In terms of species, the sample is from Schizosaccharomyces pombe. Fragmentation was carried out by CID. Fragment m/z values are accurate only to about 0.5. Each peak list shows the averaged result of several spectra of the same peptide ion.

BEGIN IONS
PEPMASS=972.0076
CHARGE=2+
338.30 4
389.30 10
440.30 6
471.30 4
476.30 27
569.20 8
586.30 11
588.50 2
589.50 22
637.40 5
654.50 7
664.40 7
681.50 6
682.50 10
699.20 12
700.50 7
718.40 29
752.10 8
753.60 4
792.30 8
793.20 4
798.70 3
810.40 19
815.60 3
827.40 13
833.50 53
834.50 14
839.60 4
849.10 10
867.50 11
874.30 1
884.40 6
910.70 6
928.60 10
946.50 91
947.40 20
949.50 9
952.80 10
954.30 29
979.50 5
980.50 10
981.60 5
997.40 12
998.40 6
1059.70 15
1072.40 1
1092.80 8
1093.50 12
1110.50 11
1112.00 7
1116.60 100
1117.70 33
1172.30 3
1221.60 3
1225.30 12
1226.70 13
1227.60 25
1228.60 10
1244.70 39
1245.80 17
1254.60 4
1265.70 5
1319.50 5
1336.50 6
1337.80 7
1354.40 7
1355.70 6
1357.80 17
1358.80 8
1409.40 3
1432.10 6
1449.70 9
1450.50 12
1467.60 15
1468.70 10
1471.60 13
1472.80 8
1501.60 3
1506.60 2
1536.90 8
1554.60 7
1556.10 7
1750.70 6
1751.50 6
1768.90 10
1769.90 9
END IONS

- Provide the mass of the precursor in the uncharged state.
  The calculation (m/z − 1.00728) × 2 returns 1942.001 Da.

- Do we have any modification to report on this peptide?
  No, nothing to report.

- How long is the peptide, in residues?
  The peptide has 17 residues.

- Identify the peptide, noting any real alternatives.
  IDDQNLQGILDELSTLR
Confidence: 99%

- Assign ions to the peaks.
  389.30: y3; 476.30: y4; 589.50: y5; 718.40: y6; 833.50: y7; 946.50: y8; 1059.70: y9; 1116.60: y10; 1244.70: y11; 1357.80: y12; 1471.60: y13; 586.30: b5; 699.20: b6; 827.40: b7; 884.40: b8; 997.40: b9; 1110.50: b10; 1467.60: b13; 1554.60: b14; 1768.90: b16; 700.50: y6-H2O; 928.60: y8-H2O; 1226.70: y11-H2O; 1227.60: y11-NH3; 849.10: y15-H2O(2+); 569.20: b5-NH3; 681.50: b6-H2O; 810.40: b7-NH3; 867.50: b8-NH3; 979.50: b9-H2O; 980.50: b9-NH3; 1093.50: b10-NH3; 1336.50: b12-H2O; 1337.80: b12-NH3; 1449.70: b13-H2O; 1536.90: b14-H2O; 834.50: y7 isotope; 947.40: y8 isotope; 981.60: b9-NH3 isotope; 998.40: b9 isotope; 1117.70: y10 isotope; 1228.60: y11-NH3 isotope; 1245.80: y11 isotope; 1358.80: y12 isotope; 1468.70: b13 isotope; 1769.90: b16 isotope

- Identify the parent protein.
  DNA-directed RNA polymerase II subunit rpb4 (rpb4, O74825), residues 115 to 131.